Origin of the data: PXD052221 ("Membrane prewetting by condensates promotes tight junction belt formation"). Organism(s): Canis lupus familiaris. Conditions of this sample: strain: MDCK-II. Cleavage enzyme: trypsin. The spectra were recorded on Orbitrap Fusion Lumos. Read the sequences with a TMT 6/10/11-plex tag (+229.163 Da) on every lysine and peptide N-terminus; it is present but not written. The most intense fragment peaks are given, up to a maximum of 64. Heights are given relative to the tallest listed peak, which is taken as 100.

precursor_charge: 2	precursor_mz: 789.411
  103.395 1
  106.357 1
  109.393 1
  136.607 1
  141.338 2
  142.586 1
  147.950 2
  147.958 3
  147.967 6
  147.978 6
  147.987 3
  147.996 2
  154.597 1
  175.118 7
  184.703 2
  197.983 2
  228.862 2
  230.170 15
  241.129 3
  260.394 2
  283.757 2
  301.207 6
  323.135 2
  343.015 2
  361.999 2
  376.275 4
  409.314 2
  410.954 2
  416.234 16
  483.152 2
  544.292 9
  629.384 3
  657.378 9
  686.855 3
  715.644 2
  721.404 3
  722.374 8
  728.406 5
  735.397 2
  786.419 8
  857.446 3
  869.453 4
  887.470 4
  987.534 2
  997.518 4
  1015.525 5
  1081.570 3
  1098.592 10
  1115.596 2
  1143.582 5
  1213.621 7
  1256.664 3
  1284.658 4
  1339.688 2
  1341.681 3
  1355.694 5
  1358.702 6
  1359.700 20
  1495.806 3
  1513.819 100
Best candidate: ADQIETQQLM[Oxidation]R 99%
PTMs: oxidation on M10 | Molecular formula: C62[13C]4H113N18[15N]O23S | Monoisotopic mass: 1576.8082 Da | Backbone bonds with an ion: 10 of 10 | Order not fixed by the main ion series: none
Marked peaks: 175.12 [y1] | 230.17 [whole tag] | 301.21 [b1] | 416.23 [b2] | 544.29 [b3] | 629.38 [a4] | 657.38 [b4] | 728.41 [y6-CH4SO] | 786.42 [b5] | 857.45 [y7-CH4SO] | 869.45 [b6-H2O] | 887.47 [b6] | 987.53 [a7] | 997.52 [b7-H2O] | 1015.53 [b7] | 1098.59 [y9-CH4SO] | 1143.58 [b8] | 1213.62 [y10-CH4SO] | 1256.66 [b9]